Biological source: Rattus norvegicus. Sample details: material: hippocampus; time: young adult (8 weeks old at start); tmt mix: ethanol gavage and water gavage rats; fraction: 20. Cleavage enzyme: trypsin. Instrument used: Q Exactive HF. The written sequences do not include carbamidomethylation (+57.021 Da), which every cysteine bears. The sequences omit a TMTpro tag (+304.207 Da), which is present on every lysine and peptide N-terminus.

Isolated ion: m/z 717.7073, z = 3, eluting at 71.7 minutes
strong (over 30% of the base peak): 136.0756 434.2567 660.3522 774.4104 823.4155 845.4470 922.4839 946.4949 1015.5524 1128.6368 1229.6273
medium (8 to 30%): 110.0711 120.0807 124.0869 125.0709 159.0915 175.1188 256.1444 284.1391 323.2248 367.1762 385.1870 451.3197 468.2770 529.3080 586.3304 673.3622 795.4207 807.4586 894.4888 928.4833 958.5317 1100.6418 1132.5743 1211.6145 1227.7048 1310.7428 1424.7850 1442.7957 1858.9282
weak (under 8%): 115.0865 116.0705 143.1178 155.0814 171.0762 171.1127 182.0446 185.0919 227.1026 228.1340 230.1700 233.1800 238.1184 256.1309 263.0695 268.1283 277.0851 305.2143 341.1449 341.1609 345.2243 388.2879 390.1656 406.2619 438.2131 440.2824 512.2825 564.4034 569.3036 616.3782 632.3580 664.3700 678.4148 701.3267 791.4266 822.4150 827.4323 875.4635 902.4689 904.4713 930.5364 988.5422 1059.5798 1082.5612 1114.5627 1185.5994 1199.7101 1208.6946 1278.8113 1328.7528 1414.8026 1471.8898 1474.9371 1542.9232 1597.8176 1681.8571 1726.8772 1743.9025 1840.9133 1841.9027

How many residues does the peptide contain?
17 residues.

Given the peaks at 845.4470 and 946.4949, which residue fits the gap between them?
They sit 101.0479 apart, and that matches threonine (T) (residue mass 101.0477).

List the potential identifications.
EPEYVPWTATSGPSGIR - 0.99

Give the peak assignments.
175.1188 (y(1) +R), 345.2243 (y(3) +GI), 529.3080 (y(5) +PS), 586.3304 (y(6) +G), 673.3622 (y(7) +S), 774.4104 (y(8) +T), 845.4470 (y(9) +A), 946.4949 (y(10) +T), 1132.5743 (y(11) +W), 1229.6273 (y(12) +P), 434.2567 (b(1) +E), 660.3522 (b(3) +PE), 823.4155 (b(4) +Y), 922.4839 (b(5) +V), 512.2825 (y(5)-NH3), 569.3036 (y(6)-NH3), 827.4323 (y(9)-H2O), 928.4833 (y(10)-H2O), 1114.5627 (y(11)-H2O), 1211.6145 (y(12)-H2O), 904.4713 (b(5)-H2O), 406.2619 (a(1)), 632.3580 (a(3)), 795.4207 (a(4)), 894.4888 (a(5)), 143.1178 (internal-GI-CO), 155.0814 (internal-GP), 171.1127 (internal-GI), 185.0919 (internal-PS), 227.1026 (internal-PE), 256.1444 (internal-PW-CO), 284.1391 (internal-PW), 367.1762 (internal-PWT-H2O), 385.1870 (internal-PWT), 390.1656 (internal-PEY), 136.0756 (Imm-Y), 159.0915 (Imm-W), 305.2143 (whole tag)